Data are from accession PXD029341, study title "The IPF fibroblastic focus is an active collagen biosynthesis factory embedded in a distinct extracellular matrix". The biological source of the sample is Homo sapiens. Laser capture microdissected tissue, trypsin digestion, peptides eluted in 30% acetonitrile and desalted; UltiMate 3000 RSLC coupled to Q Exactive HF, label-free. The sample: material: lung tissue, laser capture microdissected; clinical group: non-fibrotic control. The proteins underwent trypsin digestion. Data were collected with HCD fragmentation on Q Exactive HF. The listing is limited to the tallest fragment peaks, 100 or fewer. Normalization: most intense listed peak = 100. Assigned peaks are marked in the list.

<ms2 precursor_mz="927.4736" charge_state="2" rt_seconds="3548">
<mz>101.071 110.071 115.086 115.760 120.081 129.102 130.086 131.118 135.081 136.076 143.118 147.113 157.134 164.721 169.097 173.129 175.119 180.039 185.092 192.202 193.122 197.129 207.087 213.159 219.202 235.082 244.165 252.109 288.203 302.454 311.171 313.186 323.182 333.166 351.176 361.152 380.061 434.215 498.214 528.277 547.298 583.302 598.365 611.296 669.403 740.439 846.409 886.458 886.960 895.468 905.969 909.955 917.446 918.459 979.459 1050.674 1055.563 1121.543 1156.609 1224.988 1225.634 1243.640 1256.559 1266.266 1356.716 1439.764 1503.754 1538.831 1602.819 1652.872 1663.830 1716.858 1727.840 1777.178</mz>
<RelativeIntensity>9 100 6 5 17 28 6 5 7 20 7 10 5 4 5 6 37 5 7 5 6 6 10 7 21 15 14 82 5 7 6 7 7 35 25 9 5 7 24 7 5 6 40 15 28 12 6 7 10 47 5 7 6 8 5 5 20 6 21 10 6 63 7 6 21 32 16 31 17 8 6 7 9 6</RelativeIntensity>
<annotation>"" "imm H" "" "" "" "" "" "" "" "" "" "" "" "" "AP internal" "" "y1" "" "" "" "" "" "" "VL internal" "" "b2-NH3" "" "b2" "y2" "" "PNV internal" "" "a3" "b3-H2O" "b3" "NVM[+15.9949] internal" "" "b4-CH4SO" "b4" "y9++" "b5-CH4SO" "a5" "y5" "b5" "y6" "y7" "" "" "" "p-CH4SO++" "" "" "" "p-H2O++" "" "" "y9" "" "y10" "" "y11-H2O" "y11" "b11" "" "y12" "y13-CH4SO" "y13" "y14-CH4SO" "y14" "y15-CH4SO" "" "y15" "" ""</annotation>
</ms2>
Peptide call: HNVM[+15.9949]ISTEWAAPNVLR
Probability correct: 0.99
Mods: oxidation on M4 | Molecular formula: C81H128N24O24S | Calculated monoisotopic mass: 1852.9254 Da | Share of listed intensity explained: 71% | Cleavages seen: 12 of 15 | Source protein: Methanethiol oxidase (SELENBP1, Q13228) | Protein positions: 196-211 | Organism: Homo sapiens | Order not fixed by the main ion series: E8-W9, P12-V14